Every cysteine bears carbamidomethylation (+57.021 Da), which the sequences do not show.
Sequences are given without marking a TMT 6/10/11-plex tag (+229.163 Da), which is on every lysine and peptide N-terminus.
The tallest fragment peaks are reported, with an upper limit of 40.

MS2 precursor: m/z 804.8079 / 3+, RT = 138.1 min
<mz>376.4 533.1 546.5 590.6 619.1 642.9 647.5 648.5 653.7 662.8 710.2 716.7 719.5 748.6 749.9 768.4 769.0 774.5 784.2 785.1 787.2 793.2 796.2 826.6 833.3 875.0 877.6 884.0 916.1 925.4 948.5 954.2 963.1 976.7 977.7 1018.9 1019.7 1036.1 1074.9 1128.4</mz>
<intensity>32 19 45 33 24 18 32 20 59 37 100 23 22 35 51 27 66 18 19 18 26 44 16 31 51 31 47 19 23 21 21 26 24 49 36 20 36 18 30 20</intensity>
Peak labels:
376.4 y_1
546.5 y_3
647.5 y_4
748.6 y_5
877.6 y_6
976.7 y_7
826.6 b_6
533.1 b_8++
590.6 b_9++
619.1 b_10++
662.8 b_11++
768.4 b_13++
833.3 b_14++
716.7 y_12-H2O++
710.2 b_12-H2O++
884.0 b_15++ or y_15-H2O++
977.7 y_7 isotope
Candidates: {"ATLIVVHTDGSIVETTGLK": "99%"}
Mods: only the fixed ones
Chemical formula: C102[13C]8H188N24[15N]2O33
Explained intensity: 50%
Backbone bonds with an ion: 11 of 18
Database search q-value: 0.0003
Measured neutral mass: 2411.402 Da
Order not shown by the fragments: A1-V6, H7-T8, G17-L18

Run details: Species of origin: Homo sapiens. Experimental condition: run type: fraction series; strain: Jurkat; material: cells; health: T-cell acute lymphoblastic leukemia cell line; time: 4 hours; tmt channels: vehicle (DMSO) x3, ALV1 1 µM, ALV2 1 µM; fraction: 23. Digestion protease: trypsin. Instrument and fragmentation method: Orbitrap Fusion Lumos, CID. MS2 resolution: low (0.5 m/z tolerance).